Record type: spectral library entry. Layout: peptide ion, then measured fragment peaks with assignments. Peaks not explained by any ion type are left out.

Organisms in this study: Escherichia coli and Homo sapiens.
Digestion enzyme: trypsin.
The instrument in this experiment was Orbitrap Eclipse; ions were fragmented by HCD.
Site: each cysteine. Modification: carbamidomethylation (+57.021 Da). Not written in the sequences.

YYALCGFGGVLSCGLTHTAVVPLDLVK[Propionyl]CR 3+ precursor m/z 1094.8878
1056.586 = 100 "y8";
398.171 = 74 "b3";
327.134 = 68 "b2";
299.139 = 58 "a2";
1205.144 = 39 "y22^2 M+1";
731.423 = 36 "y5";
1426.806 = 32 "y12";
1155.653 = 31 "y9";
1325.760 = 30 "y11";
136.075 = 29 "Imm-Y";
1204.641 = 22 "y22^2";
1306.687 = 22 "y24^2";
1386.703 = 20 "y25^2";
1563.867 = 19 "y13";
1254.723 = 17 "y10";
1664.913 = 12 "y14";
1176.631 = 11 "y21^2 M+1";
1041.545 = 11 "y18^2";
1098.086 = 11 "y19^2";
1479.266 = 9 "y27^2 M+1";
1278.176 = 9 "y23^2";
175.119 = 8 "y1";
365.128 = 7 "int(CGF)";
519.271 = 7 "y3";
1443.245 = 7 "y26^2";
846.449 = 7 "y6";
1176.131 = 7 "y21^2";
511.255 = 7 "b4";
483.260 = 6 "a4";
274.122 = 6 "int(LC)";
235.107 = 6 "int(YA)";
133.043 = 6 "Imm-C(cam)";
1377.698 = 5 "y25-18^2";
618.339 = 5 "y4";
348.192 = 5 "int(YAL)";
110.071 = 5 "Imm-H";
335.150 = 5 "y2";
1195.633 = 4 "y22-18^2";
185.128 = 4 "int(AL)";
1478.755 = 4 "y27^2";
528.796 = 4 "y8^2";
1088.490 = 4 "b10";
1040.536 = 4 "y28^3";
1039.567 = 4 "y8-17";
239.114 = 4 "int(TH)";
326.170 = 3 "int(PLD)";
157.134 = 3 "int(AL-28)";
1032.536 = 3 "y18-18^2";
959.530 = 3 "y7"
Estimated confidence: strong